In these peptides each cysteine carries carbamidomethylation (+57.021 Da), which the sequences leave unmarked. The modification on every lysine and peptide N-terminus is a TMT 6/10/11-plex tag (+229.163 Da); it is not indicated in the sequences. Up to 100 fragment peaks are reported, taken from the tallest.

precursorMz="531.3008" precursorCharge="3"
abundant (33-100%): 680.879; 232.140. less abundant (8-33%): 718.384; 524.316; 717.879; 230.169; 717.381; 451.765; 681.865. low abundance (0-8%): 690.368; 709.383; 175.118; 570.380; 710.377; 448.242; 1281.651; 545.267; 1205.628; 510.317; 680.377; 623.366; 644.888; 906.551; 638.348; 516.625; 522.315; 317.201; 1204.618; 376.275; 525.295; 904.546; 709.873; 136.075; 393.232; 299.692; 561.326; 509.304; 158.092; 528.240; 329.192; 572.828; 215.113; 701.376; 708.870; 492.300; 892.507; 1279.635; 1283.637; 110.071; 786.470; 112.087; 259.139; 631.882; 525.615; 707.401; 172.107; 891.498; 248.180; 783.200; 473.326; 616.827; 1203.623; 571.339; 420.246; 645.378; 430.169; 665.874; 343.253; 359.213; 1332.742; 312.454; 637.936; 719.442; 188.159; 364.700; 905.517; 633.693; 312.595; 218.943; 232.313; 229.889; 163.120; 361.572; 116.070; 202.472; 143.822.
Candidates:
- SMLEKPTDGR (prob. 0.99)
Modifications: only the fixed ones
Formula: C62[13C]8H120N16[15N]2O21S
Calculated mass: 1590.8805 Da
Explained intensity: 56%
Backbone bonds with an ion: 8 of 9
Protein's organism: Felis catus
Observed mass: 1590.881 Da
Order not shown by the fragments: P6-T7
Interpreted peaks: 175.118 = y1; 232.140 = y2; 545.267 = y5; 451.765 = y6++; 572.828 = y8++; 638.348 = y9++; 317.201 = b1; 448.242 = b2; 561.326 = b3; 690.368 = b4; 524.316 = b5++; 623.366 = b7++; 680.879 = b8++; 709.383 = b9++; 158.092 = y1-NH3; 215.113 = y2-NH3; 528.240 = y5-NH3; 420.246 = a2; 525.295 = precursor-H2O+++; 112.087 = R-NH3 immonium; 230.169 = intact tag

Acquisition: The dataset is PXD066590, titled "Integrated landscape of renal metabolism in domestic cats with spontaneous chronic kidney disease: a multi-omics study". Organism: Felis catus. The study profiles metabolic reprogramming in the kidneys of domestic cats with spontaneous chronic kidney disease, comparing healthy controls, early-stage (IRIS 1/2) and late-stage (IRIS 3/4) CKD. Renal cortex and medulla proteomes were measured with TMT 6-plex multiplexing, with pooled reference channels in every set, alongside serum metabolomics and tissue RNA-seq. Recorded for this sample: material: kidney cortex. The proteins underwent trypsin digestion. The peptides were measured on Orbitrap Fusion Lumos.